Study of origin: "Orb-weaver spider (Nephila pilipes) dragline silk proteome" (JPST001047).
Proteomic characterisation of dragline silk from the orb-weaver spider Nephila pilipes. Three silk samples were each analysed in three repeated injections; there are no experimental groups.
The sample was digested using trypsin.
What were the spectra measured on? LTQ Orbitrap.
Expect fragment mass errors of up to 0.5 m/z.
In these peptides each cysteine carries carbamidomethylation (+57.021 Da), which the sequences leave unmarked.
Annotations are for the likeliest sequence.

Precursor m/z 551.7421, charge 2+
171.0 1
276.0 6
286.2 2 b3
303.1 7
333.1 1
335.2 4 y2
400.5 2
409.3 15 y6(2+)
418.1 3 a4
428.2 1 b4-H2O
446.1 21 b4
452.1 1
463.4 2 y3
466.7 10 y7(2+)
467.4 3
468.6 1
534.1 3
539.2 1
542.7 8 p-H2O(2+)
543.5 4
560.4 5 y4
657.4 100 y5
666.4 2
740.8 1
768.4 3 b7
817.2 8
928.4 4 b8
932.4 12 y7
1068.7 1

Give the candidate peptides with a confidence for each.
GIDCPPQCR
Match confidence: secure
Alternative assignments: n/a